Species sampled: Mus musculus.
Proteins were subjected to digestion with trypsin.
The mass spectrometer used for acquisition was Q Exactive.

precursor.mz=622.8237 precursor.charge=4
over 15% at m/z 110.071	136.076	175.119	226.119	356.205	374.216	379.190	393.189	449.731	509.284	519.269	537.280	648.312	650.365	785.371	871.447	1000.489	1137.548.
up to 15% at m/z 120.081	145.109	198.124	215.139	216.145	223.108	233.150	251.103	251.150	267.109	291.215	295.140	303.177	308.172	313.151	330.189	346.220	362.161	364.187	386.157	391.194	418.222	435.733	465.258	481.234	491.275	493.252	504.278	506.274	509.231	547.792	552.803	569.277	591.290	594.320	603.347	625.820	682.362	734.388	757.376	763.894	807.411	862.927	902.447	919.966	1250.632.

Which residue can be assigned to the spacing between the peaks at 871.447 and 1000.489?
The spacing of 129.042 matches glutamate (E), whose residue mass is 129.043.

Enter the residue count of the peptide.
A total of 20 residues.

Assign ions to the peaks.
immonium H at 110.07; immonium Y at 136.08; tag ion at 145.11; y1 at 175.12; PQ-CO internal at 198.12; IT internal at 215.14; b1 at 216.15; SY-CO internal at 223.11; PQ internal at 226.12; SY internal at 251.10; IH internal at 251.15; HE internal at 267.11; PQS-H2O internal at 295.14; PQS internal at 313.15; a3 at 346.22; b3-H2O at 356.21; SYL internal at 364.19; b3 at 374.22; y3 at 391.19; y4 at 504.28; a4 at 509.28; b4-H2O at 519.27; b4 at 537.28; y9++ at 569.28; y5 at 603.35; y10++ at 625.82; b5 at 650.37; y11++ at 682.36; y6 at 734.39; y12++ at 763.89; y13++ at 807.41; y14-NH3++ at 862.93; y7 at 871.45; y15++ at 919.97; y8 at 1000.49; y9 at 1137.55; y10 at 1250.63

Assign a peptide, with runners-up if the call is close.
[iTRAQ4plex]-AGTYLPQSYLIHEHMVITDR
Estimated confidence: 99%

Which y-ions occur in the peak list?
y1, y3, y4, y5, y6, y7, y8, y9, y10, y11, y12, y13 and y15.

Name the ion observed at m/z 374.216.
At m/z 374.216 the ion is b3, which denotes the first 3 residues (AGT), charge 1+.